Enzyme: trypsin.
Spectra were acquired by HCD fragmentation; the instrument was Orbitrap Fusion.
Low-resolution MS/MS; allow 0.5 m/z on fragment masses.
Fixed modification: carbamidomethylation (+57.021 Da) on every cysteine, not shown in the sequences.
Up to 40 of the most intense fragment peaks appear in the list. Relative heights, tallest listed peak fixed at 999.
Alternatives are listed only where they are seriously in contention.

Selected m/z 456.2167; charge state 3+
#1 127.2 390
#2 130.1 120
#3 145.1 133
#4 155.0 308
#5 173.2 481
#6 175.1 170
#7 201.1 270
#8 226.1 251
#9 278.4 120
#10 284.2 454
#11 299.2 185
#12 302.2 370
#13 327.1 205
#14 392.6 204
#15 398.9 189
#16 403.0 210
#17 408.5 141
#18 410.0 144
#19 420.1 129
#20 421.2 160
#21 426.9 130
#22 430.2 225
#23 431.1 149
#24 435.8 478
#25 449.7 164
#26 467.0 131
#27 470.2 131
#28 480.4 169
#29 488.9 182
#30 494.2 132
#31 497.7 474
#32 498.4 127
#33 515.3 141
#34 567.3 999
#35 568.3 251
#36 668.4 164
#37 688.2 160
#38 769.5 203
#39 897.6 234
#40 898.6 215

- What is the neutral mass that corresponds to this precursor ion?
  1365.628 Da, from (m/z − 1.00728) × 3.

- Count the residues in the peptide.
  14 residues long.

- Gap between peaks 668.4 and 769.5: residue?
  The separation is 101.1, consistent with threonine (T) at residue mass 101.0.

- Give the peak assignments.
  y(1) +R: 175.1
y(5): 567.3
y(6) +T: 668.4
y(7) +T: 769.5
y(8)(2+) +A: 421.2
y(9) +G: 897.6
y(10)(2+) +P: 497.7
y(12)(3+) +EA: 398.9
b(2) +GD: 173.2
b(3) +E: 302.2
b(5) +AP: 470.2
y(10)-H2O(2+): 488.9
a(2): 145.1
y(5)(2+) or b(3)-H2O: 284.2
y(5) M+1: 568.3

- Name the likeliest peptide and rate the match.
  1) GDEAPGATTPASHR | 0.99

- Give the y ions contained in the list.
  y1, y5, y6, y7, y8, y9, y10 and y12.